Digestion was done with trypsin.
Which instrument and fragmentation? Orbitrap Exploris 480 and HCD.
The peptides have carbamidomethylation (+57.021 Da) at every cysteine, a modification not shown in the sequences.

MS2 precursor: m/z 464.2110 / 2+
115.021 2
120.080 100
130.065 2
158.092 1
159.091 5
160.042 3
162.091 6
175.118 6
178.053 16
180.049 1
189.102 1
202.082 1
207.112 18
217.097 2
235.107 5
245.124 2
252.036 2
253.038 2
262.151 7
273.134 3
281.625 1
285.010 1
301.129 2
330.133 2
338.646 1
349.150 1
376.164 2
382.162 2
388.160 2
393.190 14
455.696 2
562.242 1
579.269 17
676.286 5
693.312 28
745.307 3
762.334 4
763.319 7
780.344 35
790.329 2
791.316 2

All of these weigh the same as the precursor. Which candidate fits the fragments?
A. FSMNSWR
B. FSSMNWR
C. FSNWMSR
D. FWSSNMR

Candidate C.

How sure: 99%
Fragment annotation: 120.080 [imm F]; 158.092 [y1-NH3+]; 159.091 [imm W]; 175.118 [y1+]; 202.082 [int. SN]; 207.112 [a2+]; 217.097 [b2-H2O+]; 235.107 [b2+]; 245.124 [y2-NH3+]; 262.151 [y2+]; 273.134 [int. NW-CO]; 281.625 [y4-NH3++]; 301.129 [int. NW]; 338.646 [y5-NH3++]; 349.150 [b3+]; 376.164 [y3-NH3+]; 382.162 [y6-NH3++]; 388.160 [int. SNW]; 393.190 [y3+]; 455.696 [prec-NH3++]; 562.242 [y4-NH3+]; 579.269 [y4+]; 676.286 [y5-NH3+]; 693.312 [y5+]; 762.334 [y6-H2O+]; 763.319 [y6-NH3+]; 780.344 [y6+]